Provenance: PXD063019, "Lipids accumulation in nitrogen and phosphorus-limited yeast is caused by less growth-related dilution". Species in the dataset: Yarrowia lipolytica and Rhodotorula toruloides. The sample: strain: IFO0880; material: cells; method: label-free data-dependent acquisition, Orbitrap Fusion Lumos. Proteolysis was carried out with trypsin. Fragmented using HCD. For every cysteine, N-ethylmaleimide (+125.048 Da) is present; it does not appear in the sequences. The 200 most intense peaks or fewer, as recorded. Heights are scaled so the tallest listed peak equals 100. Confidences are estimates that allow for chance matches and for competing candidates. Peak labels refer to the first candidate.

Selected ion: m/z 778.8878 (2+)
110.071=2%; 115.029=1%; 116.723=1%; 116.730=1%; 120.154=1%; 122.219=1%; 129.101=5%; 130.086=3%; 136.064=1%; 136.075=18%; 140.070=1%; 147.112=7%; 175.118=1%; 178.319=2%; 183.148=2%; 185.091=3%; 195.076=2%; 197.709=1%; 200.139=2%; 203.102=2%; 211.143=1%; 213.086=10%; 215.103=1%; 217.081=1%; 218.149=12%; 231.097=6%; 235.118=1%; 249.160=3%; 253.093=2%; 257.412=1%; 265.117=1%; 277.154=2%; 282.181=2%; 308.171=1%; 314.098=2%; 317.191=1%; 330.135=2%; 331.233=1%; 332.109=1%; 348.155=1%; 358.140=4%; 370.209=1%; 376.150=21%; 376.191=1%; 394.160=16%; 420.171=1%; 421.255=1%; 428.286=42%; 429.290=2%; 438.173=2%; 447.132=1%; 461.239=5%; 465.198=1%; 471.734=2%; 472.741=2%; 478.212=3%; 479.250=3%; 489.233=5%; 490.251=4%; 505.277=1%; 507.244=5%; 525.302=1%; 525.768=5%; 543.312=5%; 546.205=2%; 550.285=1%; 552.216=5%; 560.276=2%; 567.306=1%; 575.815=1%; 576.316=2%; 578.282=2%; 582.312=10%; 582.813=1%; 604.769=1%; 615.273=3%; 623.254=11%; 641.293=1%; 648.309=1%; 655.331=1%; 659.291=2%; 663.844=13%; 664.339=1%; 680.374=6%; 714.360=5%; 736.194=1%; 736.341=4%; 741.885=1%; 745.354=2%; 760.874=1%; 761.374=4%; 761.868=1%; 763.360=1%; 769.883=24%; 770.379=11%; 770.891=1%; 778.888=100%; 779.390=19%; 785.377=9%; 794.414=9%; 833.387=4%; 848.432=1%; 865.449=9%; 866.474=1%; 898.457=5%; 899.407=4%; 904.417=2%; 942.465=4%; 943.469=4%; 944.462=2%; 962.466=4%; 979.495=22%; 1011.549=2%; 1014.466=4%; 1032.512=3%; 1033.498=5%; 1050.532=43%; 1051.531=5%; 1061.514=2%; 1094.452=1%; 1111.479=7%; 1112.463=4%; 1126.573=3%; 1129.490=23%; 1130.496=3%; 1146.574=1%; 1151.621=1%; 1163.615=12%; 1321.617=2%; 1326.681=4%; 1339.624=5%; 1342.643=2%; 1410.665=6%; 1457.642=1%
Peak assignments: 147.11 y1, 218.15 y2, 331.23 y3, 428.29 y4, 543.31 y5, 680.37 y6, 794.41 y7, 865.45 y8, 979.50 y9, 490.25 y9²⁺, 1050.53 y10, 525.77 y10²⁺, 1163.62 y11, 582.31 y11²⁺, 1326.68 y12, 663.84 y12²⁺, 714.36 y13²⁺, 231.10 b2, 394.16 b3, 507.24 b4, 578.28 b5, 763.36 b7, 1014.47 b9, 1129.49 b10, 1339.62 b12, 1410.67 b13, 129.10 y1-H2O, 130.09 y1-NH3, 200.14 y2-H2O, 525.30 y5-H2O, 848.43 y8-NH3, 962.47 y9-NH3, 1032.51 y10-H2O, 1033.50 y10-NH3, 655.33 y12-NH3²⁺, 213.09 b2-H2O, 376.15 b3-H2O, 489.23 b4-H2O, 560.28 b5-H2O, 745.35 b7-H2O, 1111.48 b10-H2O, 1112.46 b10-NH3, 604.77 b11-H2O²⁺, 1321.62 b12-H2O, 203.10 a2, 479.25 a4, 550.29 a5, 769.88 prec-H2O²⁺, 778.89 prec²⁺, 183.15 int(PL-CO), 211.14 int(PL), 249.16 int(YI-CO), 253.09 int(HD), 265.12 int(TY), 277.15 int(YI), 282.18 int(PLA), 370.21 int(IANA), 438.17 int(ANHD), 110.07 imm. H, 136.08 imm. Y, 429.29 y4 M+1, 582.81 y11²⁺ M+1, 770.38 prec-H2O²⁺ M+1, 779.39 prec²⁺ M+1, 1051.53 y10 M+1, 1130.50 b10 M+1
Best candidate: ETYIANANHDPLAK [almost certain, 99%]
Modifications: none
Elemental formula: C68H105N19O23
Theoretical neutral mass: 1555.7631 Da
Mass error: -1.3 ppm
Bonds covered: 13 of 13
Termini: one end was not made by the enzyme